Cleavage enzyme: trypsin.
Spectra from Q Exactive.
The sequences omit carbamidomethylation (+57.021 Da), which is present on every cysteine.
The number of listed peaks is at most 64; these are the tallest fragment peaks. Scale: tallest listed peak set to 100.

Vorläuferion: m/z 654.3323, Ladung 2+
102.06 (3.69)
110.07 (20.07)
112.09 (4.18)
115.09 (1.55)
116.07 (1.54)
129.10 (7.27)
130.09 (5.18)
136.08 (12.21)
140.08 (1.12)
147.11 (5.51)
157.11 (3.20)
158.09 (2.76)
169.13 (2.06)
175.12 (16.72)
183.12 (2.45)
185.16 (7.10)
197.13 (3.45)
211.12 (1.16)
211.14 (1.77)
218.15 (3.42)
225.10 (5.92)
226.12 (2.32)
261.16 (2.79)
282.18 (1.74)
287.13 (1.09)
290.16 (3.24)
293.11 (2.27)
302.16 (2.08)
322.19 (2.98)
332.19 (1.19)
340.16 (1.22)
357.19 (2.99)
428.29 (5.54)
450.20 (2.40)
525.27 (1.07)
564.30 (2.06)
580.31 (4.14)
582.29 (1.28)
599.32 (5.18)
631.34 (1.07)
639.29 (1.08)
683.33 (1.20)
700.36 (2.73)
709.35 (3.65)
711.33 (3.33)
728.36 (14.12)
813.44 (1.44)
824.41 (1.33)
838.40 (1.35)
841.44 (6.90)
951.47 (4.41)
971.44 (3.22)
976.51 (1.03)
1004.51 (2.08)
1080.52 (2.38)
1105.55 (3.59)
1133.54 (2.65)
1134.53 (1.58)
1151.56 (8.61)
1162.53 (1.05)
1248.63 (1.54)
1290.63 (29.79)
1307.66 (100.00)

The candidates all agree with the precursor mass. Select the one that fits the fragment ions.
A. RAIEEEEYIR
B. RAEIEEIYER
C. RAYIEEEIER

Option: B; peptide: RAEIEEIYER.

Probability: 99%
Interpreted peaks: {"1307.66": "parent+", "175.12": "y1+", "728.36": "b6+", "136.08": "imm(Y)", "1151.56": "y9+", "841.44": "b7+", "599.32": "b5+", "951.47": "y7+", "112.09": "imm(R-NH3)", "580.31": "y4+", "102.06": "imm(E)", "709.35": "y5+", "1105.55": "a9+", "711.33": "b6-NH3+", "157.11": "y1-H2O+", "357.19": "b3+", "158.09": "y1-NH3+", "700.36": "a6+", "1133.54": "b9+", "450.20": "y3-NH3+", "1080.52": "y8+", "1004.51": "b8+", "1134.53": "y9-NH3+", "813.44": "a7+", "838.40": "y6+", "824.41": "b7-NH3+", "582.29": "b5-NH3+", "340.16": "b3-NH3+", "211.12": "b2-NH3+", "287.13": "y2-NH3+", "976.51": "a8+"}